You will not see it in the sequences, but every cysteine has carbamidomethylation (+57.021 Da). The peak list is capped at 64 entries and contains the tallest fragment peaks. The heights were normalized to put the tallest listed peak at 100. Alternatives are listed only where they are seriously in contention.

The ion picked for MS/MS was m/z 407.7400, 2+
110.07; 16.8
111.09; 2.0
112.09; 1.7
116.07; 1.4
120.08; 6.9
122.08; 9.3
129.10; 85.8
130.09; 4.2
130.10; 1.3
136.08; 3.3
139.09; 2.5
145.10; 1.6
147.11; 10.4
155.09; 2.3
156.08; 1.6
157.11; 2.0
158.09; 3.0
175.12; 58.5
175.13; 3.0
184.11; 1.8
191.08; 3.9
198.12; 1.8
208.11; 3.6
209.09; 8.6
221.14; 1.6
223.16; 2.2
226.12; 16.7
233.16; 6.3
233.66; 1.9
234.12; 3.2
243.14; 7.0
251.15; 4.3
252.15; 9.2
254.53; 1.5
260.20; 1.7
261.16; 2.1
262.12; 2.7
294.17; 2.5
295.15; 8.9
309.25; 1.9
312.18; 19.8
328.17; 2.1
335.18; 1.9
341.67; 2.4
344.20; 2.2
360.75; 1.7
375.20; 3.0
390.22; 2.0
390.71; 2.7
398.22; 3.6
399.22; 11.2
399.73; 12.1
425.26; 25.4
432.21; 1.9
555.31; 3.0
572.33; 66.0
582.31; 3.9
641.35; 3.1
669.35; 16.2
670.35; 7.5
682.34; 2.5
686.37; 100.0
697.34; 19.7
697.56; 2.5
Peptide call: KNFLHR [low]; or KNFIHR [low]
The I/L forms fit the peaks equally well.
Marked peaks (best match): 110.07 H immonium, 112.09 R-NH3 immonium, 120.08 F immonium, 157.11 y1-H2O, 158.09 y1-NH3, 175.12 y1, 223.16 int(LH-CO), 226.12 b2-NH3, 233.16 int(FL-CO), 234.12 int(NF-CO), 243.14 b2, 251.15 int(LH), 261.16 int(FL), 262.12 int(NF), 294.17 y2-H2O, 295.15 y2-NH3, 312.18 y2, 375.20 int(NFL), 390.22 b3, 398.22 int(FLH), 399.22 p-NH3(2+), 425.26 y3, 555.31 y4-NH3, 572.33 y4, 686.37 y5

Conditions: In terms of species, the sample is from Homo sapiens. Proteolysis: trypsin. MS/MS fragmentation: HCD.